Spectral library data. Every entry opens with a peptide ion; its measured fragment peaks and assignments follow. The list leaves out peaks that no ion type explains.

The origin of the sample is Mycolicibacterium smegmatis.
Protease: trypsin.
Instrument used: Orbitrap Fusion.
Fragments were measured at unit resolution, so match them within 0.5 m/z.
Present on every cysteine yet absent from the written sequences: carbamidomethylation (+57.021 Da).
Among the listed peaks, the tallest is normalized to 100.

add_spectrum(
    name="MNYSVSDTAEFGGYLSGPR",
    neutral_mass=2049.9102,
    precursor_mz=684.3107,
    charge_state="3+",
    ms2={120.20: (39, "F immonium"), 136.07: (56, "Y immonium"), 175.14: (48, "y1"), 246.14: (39, "b2"), 272.12: (16, "y2"), 329.21: (45, "y3"), 399.20: (21, "y4-NH3 or b7^2+"), 409.15: (16, "b3"), 416.28: (50, "y4"), 478.26: (19, "b4-H2O"), 529.33: (47, "y5"), 577.32: (20, "y11^2+ or b5-H2O"), 614.53: (43, "b11-H2O^2+"), 692.48: (37, "y6"), 693.30: (17, "y6 iso1"), 749.42: (61, "y7"), 750.32: (19, "y7 iso1"), 806.43: (100, "y8"), 807.45: (59, "y8 iso1"), 898.45: (23, "b8"), 953.51: (70, "y9"), 954.50: (23, "y9 iso1"), 1082.59: (26, "y10")}
)
How sure: 99%

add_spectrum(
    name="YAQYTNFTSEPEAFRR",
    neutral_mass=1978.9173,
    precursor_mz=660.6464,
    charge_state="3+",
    ms2={136.10: (94, "Y immonium"), 175.09: (33, "y1"), 207.11: (55, "a2"), 235.13: (25, "b2"), 346.22: (7, "b3-NH3"), 363.09: (17, "b3"), 388.44: (39, "y6^2+"), 496.23: (14, "y8^2+"), 546.94: (24, "y9^2+"), 549.37: (15, "y4"), 620.53: (32, "y10^2+"), 677.47: (40, "y11^2+"), 728.01: (77, "y12^2+"), 758.43: (22, "y6-NH3"), 775.52: (14, "y6"), 809.63: (100, "y13^2+"), 873.69: (54, "y14^2+"), 904.44: (16, "y7"), 908.85: (17, "y15^2+"), 974.45: (9, "y8-NH3")}
)
How sure: 99%